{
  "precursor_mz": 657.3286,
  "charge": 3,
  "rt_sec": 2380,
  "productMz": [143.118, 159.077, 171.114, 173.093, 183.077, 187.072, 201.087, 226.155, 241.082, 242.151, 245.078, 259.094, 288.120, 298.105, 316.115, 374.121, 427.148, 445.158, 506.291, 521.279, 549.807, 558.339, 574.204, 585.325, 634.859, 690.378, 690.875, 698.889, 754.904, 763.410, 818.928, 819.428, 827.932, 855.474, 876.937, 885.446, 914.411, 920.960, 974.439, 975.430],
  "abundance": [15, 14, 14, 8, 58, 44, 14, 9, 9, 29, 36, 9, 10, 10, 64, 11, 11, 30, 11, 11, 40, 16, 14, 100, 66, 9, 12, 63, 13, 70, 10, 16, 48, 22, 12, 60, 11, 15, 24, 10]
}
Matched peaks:
143.118  int VA-28
159.077  int AS
171.114  int VA
173.093  a2
183.077  b2-18
187.072  int AD
201.087  b2
241.082  int EE-18
245.078  int DE
259.094  int EE
288.120  a3
298.105  b3-18
316.115  b3
374.121  int DEE
427.148  b4-18
445.158  b4
506.291  y9^2+
549.807  y10^2+
558.339  y5
574.204  b5
585.325  y11^2+
634.859  y12^2+
690.378  y13-17^2+
690.875  y13-17^2+ isotope
698.889  y13^2+
754.904  y14-17^2+
763.410  y14^2+
818.928  y15-18^2+
819.428  y15-18^2+ isotope
827.932  y15^2+
855.474  y8
876.937  y16-17^2+
885.446  y16^2+
920.960  y17^2+
Proposed peptide: [+42.0106]-SADEEQVASRPAESRPAK
Conf.: high
Modified residues: acetylation on the N-terminus; Formula: C80H132N26O32; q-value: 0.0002; Protein's organism: Nematostella vectensis; Observed mass: 1968.964 Da; Order not shown by the fragments: P11-E13, S14-K18

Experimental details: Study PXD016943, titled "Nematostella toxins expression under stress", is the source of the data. The origin of the sample is Nematostella vectensis. The sample: material: whole polyps (3 females pooled); strain: North Carolina population; treatment: control (20 °C, normal conditions). The protease here was trypsin. The mass spectrometer used was Q Exactive, with HCD as the fragmentation method.